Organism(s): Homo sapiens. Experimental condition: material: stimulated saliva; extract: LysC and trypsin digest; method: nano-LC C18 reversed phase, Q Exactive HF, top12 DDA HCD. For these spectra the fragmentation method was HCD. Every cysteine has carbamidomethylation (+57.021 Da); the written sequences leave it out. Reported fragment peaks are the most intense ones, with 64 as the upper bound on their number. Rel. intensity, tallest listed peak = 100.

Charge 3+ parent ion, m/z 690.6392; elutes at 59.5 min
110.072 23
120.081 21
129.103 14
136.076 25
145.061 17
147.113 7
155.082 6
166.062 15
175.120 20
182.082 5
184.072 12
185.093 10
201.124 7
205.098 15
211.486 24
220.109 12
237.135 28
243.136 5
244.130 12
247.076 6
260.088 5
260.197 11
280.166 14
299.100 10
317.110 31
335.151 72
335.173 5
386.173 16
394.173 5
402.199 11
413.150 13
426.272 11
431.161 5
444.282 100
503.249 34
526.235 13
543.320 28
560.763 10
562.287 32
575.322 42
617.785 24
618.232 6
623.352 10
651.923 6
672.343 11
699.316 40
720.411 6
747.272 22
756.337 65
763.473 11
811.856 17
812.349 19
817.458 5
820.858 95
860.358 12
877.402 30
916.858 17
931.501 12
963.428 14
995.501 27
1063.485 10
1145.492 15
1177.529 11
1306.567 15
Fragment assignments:
* 175.12 = y1+
* 335.15 = y2+
* 503.25 = y8++
* 560.76 = y9++
* 617.79 = y10++
* 699.32 = y11++
* 756.34 = y12++
* 820.86 = y13++
* 877.40 = y14++
* 963.43 = y16++
* 145.06 = b2+
* 317.11 = b4+
* 811.86 = y13-H2O++
* 812.35 = y13-NH3++
* 184.07 = b3-H2O+
* 299.10 = b4-H2O+
* 243.14 = internal IE
* 260.09 = internal SGD
* 136.08 = imm. Y
Top candidate: GSGDIENYNDATQVRDCR
Assignment confidence: confident
Modified residues: only the fixed ones; Monoisotopic mass: 2068.8868 Da; Mass error: +4.3 ppm; Share of listed intensity explained: 44%; Bonds covered: 10 of 17; Precursor neutral mass: 2068.896 Da